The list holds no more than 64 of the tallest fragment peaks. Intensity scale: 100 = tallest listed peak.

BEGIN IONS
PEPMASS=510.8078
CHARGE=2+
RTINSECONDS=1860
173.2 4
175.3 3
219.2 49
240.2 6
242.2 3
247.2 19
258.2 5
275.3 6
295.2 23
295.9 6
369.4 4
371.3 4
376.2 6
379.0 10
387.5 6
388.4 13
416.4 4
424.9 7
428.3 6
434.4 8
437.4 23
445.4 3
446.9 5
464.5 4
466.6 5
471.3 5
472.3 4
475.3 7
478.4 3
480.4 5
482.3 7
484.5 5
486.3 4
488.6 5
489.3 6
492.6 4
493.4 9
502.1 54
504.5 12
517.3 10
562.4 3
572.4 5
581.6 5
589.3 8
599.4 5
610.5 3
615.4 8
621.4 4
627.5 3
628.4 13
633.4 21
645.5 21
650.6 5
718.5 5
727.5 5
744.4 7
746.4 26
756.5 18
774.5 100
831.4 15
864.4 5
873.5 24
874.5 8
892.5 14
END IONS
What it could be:
1. FVEKEIKK	99%
Modifications: none
Chemical formula: C48H81N11O13
Calculated mass: 1019.6015 Da
Precursor error: -0.5 ppm
Intensity explained: 63%
Bond coverage: 6 of 7
Species: Pogona vitticeps
Residues the ladder does not order: none
Ions assigned: y6 = 774.5 | precursor-H2O++ = 502.1 | a2 = 219.2 | b6 = 746.4 | y7 = 873.5 | y7++ = 437.4 | b5 = 633.4 | y5 = 645.5 | b2 = 247.2 | y6-H2O = 756.5 | y5-NH3 = 628.4 | y3 = 388.4 | y4 = 517.3 | y6-H2O++ = 379.0 | b5-H2O = 615.4 | y2 = 275.3 | b3 = 376.2 | y2-NH3 = 258.2 | a6 = 718.5 | b4-H2O = 486.3 | y3-NH3 = 371.3 | y5-H2O = 627.5

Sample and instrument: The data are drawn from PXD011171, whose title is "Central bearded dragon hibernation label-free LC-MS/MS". Material from Pogona vitticeps was analysed. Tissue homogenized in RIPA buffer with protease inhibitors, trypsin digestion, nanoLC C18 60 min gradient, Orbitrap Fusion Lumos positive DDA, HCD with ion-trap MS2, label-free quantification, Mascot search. Proteolysis was carried out with trypsin. Tandem mass spectra were obtained on Orbitrap Fusion Lumos. Fragment masses are of low resolution, good to about 0.5 m/z.